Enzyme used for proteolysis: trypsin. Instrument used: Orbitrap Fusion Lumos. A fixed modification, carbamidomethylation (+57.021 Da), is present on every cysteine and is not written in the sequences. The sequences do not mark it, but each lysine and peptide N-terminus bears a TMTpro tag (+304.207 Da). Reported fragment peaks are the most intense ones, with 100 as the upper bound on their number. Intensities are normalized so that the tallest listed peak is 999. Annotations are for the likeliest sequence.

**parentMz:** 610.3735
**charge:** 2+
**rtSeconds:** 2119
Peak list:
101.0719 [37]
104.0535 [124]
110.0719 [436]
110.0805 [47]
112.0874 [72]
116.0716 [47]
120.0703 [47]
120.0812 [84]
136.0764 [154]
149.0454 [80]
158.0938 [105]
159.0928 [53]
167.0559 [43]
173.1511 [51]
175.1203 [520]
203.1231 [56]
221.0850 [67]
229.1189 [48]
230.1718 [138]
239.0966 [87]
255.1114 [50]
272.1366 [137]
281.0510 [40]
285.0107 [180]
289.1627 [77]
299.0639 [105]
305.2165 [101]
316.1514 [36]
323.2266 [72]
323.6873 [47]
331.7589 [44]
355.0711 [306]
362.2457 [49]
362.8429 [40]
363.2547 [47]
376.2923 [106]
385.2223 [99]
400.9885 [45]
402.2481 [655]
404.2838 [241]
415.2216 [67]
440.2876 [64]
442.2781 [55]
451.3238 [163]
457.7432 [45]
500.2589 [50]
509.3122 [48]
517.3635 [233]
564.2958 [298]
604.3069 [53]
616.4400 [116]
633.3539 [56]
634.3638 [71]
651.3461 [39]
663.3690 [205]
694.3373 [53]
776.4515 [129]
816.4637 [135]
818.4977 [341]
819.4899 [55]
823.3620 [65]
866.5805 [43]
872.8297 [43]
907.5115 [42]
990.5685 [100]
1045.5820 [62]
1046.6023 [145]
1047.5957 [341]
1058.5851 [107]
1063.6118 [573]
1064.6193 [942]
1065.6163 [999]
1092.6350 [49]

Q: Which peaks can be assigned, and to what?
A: 175.1203 y1, 289.1627 y2, 402.2481 y3, 604.3069 y5, 816.4637 y7, 404.2838 b1, 517.3635 b2, 616.4400 b3, 818.4977 b5, 158.0938 y1-NH3, 272.1366 y2-NH3, 385.2223 y3-NH3, 376.2923 a1, 316.1514 internal-SDL, 415.2216 internal-LVSD, 112.0874 immonium R-NH3, 305.2165 whole tag

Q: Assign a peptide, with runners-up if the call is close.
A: VLVSDLNR
Assignment confidence: 0.98
Also possible: none in contention